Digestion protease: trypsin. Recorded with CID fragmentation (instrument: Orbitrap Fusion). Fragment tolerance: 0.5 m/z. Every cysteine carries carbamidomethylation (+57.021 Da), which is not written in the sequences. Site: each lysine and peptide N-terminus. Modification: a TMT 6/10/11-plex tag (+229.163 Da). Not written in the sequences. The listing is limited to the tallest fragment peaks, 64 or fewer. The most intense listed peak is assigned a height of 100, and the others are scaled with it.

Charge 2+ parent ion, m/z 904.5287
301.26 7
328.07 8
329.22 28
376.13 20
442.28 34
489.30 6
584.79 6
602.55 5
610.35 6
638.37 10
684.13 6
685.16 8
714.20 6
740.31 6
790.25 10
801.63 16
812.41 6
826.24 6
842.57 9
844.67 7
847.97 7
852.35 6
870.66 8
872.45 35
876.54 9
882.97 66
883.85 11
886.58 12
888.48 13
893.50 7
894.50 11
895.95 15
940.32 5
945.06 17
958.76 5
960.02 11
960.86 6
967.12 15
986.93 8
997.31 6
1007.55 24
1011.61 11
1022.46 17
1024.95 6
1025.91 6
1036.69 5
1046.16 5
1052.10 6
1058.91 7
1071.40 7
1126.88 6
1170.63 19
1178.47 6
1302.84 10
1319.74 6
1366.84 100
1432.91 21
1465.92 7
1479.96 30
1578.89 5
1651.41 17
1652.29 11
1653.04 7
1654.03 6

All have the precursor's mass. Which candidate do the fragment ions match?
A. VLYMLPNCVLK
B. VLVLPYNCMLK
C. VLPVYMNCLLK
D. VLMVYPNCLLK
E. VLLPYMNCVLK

It is C, VLPVYMNCLLK.

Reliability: high, 99%
Ions assigned: 376.13 is y1 +K; 489.30 is y2 +L; 602.55 is y3 +L; 876.54 is y5 +NC; 1007.55 is y6 +M; 1170.63 is y7 +Y; 1366.84 is y9 +PV; 684.13 is y9(2+); 1479.96 is y10 +L; 329.22 is b1 +V; 442.28 is b2 +L; 638.37 is b4 +PV; 801.63 is b5 +Y; 1319.74 is b9; 1432.91 is b10 +L; 1302.84 is b9-NH3; 301.26 is a1; 610.35 is a4